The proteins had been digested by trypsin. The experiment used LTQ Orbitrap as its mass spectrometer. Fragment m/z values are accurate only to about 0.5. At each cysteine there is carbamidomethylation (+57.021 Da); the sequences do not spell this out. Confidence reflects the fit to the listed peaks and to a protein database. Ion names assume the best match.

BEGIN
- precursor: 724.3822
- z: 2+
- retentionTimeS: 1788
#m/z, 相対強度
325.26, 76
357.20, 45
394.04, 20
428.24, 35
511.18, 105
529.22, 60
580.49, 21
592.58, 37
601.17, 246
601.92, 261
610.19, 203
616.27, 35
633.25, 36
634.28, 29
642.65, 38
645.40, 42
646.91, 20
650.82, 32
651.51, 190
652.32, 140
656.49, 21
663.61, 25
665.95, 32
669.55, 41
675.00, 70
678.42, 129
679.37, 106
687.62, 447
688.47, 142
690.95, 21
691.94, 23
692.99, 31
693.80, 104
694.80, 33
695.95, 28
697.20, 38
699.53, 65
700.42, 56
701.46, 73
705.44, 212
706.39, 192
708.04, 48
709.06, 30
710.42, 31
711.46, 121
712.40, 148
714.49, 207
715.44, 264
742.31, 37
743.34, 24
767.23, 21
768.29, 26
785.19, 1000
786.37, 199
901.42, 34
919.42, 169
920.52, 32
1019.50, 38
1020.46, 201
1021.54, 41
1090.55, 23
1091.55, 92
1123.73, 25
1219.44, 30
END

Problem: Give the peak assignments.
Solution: y3 = 325.26; b3 = 357.20; b4 = 428.24; b5-H2O = 511.18; b5 = 529.22; y5 = 601.17; y11(2+) = 610.19; b6-H2O = 645.40; p-H2O(2+) = 715.44; b7-H2O = 742.31; y7-H2O = 767.23; y7-NH3 = 768.29; y7 = 785.19; y7 iso1 = 786.37; y8-H2O = 901.42; y8 = 919.42; y8 iso1 = 920.52; y9 = 1020.46; y9 iso1 = 1021.54; y10 = 1091.55; y11 = 1219.44

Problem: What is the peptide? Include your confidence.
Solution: VEQATK[+6.0201]PSFESGR[+6.0201]
Match confidence: confident, 99%

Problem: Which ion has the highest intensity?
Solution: For m/z 785.19, the assignment is y7: the last 7 residues (PSFESGR), charge 1+.

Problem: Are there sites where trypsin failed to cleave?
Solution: Missed sites: 0.

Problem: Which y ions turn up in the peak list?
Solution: y3, y5, y7, y8, y9, y10 and y11.